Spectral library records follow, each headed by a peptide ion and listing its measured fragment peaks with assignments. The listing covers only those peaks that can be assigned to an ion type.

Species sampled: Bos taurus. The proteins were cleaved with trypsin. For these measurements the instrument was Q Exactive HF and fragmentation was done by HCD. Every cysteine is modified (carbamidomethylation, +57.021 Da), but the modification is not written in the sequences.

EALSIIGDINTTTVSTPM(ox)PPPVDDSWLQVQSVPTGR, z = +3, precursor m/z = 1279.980
175.119 4 y1+
245.095 8 internal-PM(ox)
383.192 8 b4-H2O+
430.241 100 y4+
496.273 8 b5-H2O+
506.266 4 internal-PPPVD
514.289 5 b5+
529.308 5 y5+
609.363 4 b6-H2O+
616.341 11 y6+
621.286 4 internal-PPPVDD
627.372 4 b6+
744.398 15 y7+
781.397 4 b8-H2O+
799.411 6 b8+
843.469 11 y8+
894.485 5 b9-H2O+
940.982 9 y17++
971.537 11 y9+
980.518 4 y18-H2O++
989.507 75 y18++
1079.559 3 y20-CH4SO++
1084.604 6 y10+
1111.557 14 y20++
1357.709 5 y12+
1410.734 5 b14-H2O+
1411.712 5 b14-NH3+
1428.736 3 b14+
1472.756 3 y13+
1587.784 5 y14+
1686.867 11 y15+
1783.908 4 y16+
1880.949 3 y17+
1881.961 5 y17+ iso1
1978.029 10 y18+
Confidence in the match: very strong, 99%

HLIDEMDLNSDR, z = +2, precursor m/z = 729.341
175.119 23 y1+
223.156 51 a2+
251.149 87 b2+
346.225 21 b3-H2O+
604.305 16 y5+
720.834 22 prec-NH3++
850.375 15 y7+
854.385 15 b7+
979.422 20 y8+
1094.442 46 y9+
1207.522 100 y10+
1320.599 30 y11+
Confidence in the match: very strong, 99%